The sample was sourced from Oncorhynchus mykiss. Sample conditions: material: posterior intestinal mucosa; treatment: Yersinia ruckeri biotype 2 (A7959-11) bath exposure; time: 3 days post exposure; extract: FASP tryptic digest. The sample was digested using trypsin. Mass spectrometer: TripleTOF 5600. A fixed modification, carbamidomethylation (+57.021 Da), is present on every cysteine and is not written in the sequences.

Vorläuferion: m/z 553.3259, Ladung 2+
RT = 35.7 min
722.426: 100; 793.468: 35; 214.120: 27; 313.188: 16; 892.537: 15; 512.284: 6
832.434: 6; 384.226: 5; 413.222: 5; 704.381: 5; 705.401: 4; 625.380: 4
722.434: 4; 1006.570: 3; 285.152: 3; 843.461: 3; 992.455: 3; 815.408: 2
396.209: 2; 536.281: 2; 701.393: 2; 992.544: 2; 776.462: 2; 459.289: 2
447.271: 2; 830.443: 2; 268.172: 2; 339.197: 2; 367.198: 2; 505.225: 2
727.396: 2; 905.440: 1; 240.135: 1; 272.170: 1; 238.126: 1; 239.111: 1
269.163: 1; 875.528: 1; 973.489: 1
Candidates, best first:
1. VNVAPLVTHR (prob. 99%)
Bonds covered: 6 of 9; Precursor neutral mass: 1104.637 Da; Order not shown by the fragments: L6-V7, T8-R10
Labelled peaks: 413.222: y3, 625.380: y5, 722.434: y6, 793.468: y7, 892.537: y8, 1006.570: y9, 214.120: b2, 313.188: b3, 384.226: b4, 705.401: y6-NH3, 367.198: b4-NH3, 776.462: b8-H2O